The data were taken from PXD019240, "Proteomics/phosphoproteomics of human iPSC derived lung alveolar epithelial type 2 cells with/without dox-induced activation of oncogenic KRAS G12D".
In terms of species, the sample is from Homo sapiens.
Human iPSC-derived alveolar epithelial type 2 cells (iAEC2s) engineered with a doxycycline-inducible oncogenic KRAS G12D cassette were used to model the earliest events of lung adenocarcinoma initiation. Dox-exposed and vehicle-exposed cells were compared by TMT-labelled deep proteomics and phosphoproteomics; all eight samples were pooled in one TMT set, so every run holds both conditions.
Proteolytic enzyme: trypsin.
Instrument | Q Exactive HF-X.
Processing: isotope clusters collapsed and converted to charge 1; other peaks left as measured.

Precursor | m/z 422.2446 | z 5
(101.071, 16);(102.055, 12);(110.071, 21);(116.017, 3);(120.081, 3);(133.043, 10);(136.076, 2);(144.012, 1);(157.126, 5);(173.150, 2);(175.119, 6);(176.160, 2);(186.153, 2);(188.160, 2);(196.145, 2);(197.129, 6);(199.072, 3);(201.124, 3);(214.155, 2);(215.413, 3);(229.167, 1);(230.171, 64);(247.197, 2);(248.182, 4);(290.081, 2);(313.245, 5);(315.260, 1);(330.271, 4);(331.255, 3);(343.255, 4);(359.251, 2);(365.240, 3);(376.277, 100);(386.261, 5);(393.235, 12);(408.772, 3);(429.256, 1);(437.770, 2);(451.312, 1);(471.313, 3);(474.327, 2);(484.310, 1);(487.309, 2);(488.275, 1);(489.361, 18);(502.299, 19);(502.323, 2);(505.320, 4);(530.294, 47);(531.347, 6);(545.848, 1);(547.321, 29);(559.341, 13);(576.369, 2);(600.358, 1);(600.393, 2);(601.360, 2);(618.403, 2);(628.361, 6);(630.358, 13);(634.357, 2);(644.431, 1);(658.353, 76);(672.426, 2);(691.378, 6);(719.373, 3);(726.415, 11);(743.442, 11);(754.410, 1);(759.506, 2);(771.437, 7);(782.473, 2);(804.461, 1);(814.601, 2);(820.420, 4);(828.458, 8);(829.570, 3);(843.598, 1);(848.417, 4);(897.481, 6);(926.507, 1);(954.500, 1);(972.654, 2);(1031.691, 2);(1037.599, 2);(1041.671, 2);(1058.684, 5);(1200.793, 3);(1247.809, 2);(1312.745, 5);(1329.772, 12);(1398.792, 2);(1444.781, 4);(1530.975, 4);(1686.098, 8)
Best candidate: (+229.16)-YHQIGSGK(+229.16)C(+57.02)EIK(+229.16) (secure, 99%)
Elemental formula: C85[13C]12H158N21[15N]3O25S
Error: +0.1 ppm
Share of listed intensity explained: 69%
Backbone bonds with an ion: 9 of 11
Order not fixed by the main ion series: S6-K8
Fragment matches:
| m/z | ion |
|---|---|
| 101.071 | Imm-Q |
| 102.055 | Imm-E |
| 110.071 | Imm-H |
| 133.043 | Imm-C(cam) |
| 136.076 | Imm-Y |
| 230.171 | cleaved tag |
| 290.081 | int. C(+57.02)E |
| 359.251 | y1-NH3 |
| 365.240 | a1 |
| 376.277 | y1 |
| 393.235 | b1 |
| 484.310 | int. SGK(+229.16)-H2O |
| 489.361 | y2 |
| 502.299 | a2 |
| 502.323 | int. SGK(+229.16) |
| 530.294 | b2 |
| 559.341 | y5-H2O(2+) |
| 600.393 | y3-H2O |
| 618.403 | y3 |
| 630.358 | a3 |
| 658.353 | b3 |
| 743.442 | a4 |
| 754.410 | b4-NH3 |
| 771.437 | b4 |
| 828.458 | b5 |
| 897.481 | b6-H2O |
| 954.500 | b7-H2O |
| 1312.745 | b8-NH3 |
| 1329.772 | b8 |